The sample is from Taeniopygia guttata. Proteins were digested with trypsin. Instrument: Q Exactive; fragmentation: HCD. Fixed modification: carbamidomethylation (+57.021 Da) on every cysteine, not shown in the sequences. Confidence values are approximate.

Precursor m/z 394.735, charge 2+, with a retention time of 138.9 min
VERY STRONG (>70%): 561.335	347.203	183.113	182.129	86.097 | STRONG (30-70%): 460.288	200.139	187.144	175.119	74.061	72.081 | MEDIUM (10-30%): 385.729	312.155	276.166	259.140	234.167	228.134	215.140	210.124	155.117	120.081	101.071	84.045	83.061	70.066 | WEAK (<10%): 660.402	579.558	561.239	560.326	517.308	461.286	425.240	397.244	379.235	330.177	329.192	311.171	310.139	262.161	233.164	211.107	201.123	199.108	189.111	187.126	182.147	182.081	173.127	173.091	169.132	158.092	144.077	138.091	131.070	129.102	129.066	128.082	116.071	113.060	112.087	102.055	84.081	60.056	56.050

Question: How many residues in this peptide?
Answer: It has 7 residues.

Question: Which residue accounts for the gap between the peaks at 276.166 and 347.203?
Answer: The two peaks differ by 71.037; this matches alanine (A), residue mass 71.037.

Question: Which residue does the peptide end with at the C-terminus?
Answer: Arginine (R)

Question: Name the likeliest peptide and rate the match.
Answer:
* QVTLATR (almost certain, 99%)

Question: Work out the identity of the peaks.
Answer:
72.081 imm. V
74.061 imm. T
84.045 imm. Q-NH3
86.097 imm. L/I
101.071 a_1
112.087 imm. R-NH3
158.092 y_1-NH3
173.091 int(AT)
173.127 int(VT-CO)
175.119 y_1
183.113 int(VT-H2O)
187.144 int(TL-CO)
200.139 a_2
201.123 int(VT)
210.124 b_2-H2O
211.107 b_2-NH3
215.140 int(TL)
228.134 b_2
259.140 y_2-NH3
276.166 y_2
311.171 b_3-H2O
312.155 b_3-NH3
329.192 y_3-H2O
330.177 y_3-NH3
347.203 y_3
385.729 precursor-H2O++
425.240 b_4-NH3
460.288 y_4
561.335 y_5
660.402 y_6

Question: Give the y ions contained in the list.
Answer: y1, y2, y3, y4, y5 and y6.

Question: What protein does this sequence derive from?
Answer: Hemoglobin alpha, subunit D (HBAD, B5FXM1), residues 106 to 112.

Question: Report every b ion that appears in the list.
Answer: b2.

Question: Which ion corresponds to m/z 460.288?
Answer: The peak at m/z 460.288 belongs to y_4, i.e. the last 4 residues (LATR), charge 1+.